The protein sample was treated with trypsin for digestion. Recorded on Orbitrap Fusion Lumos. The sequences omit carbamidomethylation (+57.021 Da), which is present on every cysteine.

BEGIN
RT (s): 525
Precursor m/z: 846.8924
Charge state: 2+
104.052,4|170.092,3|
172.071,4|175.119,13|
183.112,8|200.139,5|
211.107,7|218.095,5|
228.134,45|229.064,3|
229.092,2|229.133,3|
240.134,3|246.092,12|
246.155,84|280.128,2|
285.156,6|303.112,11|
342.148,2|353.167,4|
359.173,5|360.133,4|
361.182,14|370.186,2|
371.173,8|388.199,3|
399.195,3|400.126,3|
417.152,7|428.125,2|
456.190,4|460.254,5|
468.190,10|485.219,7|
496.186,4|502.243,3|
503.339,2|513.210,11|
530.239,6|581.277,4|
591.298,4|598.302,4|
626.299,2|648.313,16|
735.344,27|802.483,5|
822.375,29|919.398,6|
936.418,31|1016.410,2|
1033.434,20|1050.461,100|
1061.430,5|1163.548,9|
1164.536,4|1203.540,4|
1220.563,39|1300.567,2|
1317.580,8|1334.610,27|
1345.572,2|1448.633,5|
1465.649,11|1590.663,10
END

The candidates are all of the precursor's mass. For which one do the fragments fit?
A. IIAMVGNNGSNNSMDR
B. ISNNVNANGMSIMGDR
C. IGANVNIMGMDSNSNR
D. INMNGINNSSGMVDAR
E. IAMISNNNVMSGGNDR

D; INMNGINNSSGMVDAR.

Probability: 99%
Peak identities: 104.052 immonium M | 172.071 internal NG | 175.119 y1 | 200.139 a2 | 211.107 b2-NH3 | 218.095 internal NM-CO | 228.134 b2 | 229.092 internal NN | 246.092 internal NM | 246.155 y2 | 285.156 internal NGI | 303.112 internal MNG | 342.148 b3-NH3 | 359.173 b3 | 360.133 internal NMN | 361.182 y3 | 399.195 internal NGIN | 417.152 internal NMNG | 456.190 b4-NH3 | 460.254 y4 | 502.243 a5 | 513.210 b5-NH3 | 530.239 b5 | 626.299 b6-NH3 | 648.313 y6 | 735.344 y7 | 822.375 y8 | 919.398 y9-NH3 | 936.418 y9 | 1033.434 y10-NH3 | 1050.461 y10 | 1163.548 y11 | 1203.540 y12-NH3 | 1220.563 y12 | 1317.580 y13-NH3 | 1334.610 y13 | 1448.633 y14-NH3 | 1465.649 y14